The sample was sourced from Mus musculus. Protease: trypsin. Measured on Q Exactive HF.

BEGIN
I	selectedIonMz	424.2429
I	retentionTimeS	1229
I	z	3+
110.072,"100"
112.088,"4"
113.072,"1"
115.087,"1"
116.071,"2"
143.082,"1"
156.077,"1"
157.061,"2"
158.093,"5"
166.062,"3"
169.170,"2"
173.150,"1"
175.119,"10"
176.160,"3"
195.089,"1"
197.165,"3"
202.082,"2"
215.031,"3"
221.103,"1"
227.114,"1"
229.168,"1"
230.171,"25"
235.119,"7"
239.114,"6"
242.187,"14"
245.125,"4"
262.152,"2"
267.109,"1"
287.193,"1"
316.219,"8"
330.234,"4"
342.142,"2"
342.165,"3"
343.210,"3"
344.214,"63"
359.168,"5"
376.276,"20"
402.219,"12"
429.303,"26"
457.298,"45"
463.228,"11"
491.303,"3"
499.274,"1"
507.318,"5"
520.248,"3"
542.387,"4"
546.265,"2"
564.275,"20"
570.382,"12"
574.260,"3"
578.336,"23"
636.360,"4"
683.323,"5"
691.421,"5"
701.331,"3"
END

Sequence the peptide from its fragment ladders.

A precursor at m/z 424.2429 with charge 3+ means a neutral mass of 1269.707 Da.

y ladder, starting at 19.018 for water plus a proton, read from the C-terminus:
y1 175.119: +156.101 = R
y2 262.152: +87.033 = S
y4 463.228: +201.076 = perhaps N + S (order unknown)
y5 564.275: +101.047 = T
y6 701.331: +137.056 = H
Final y -> MH+: 569.38 = a gap of unknown composition

b series from the N-terminal end, starting value H+ (1.007):
b1 344.214: +343.207 = N with the terminal +229.16
b2 457.298: +113.084 = L/I
b3 570.382: +113.084 = L/I

Combined: [TMT6plex]-NLLHT[201.076 Da]SR. These steps give only the mass of each gap. Mass does not tell L from I, so L stands for either.

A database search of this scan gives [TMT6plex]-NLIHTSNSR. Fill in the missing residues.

Gap 201.076 -> SN (201.075)
Its calculated mass is 1269.699 Da, and the precursor gives 1269.707.

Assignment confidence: 0.99
Annotated peaks: 110.072 immonium H, 112.088 immonium R-17, 158.093 y1-17, 175.119 y1, 202.082 internal-SN, 221.103 internal-HT-18, 230.171 cleaved tag, 239.114 internal-HT, 245.125 y2-17, 262.152 y2, 316.219 a1, 342.165 y6-18^2+, 344.214 b1, 359.168 y3-17, 429.303 a2, 457.298 b2, 463.228 y4, 542.387 a3, 546.265 y5-18, 564.275 y5, 570.382 b3, 683.323 y6-18, 701.331 y6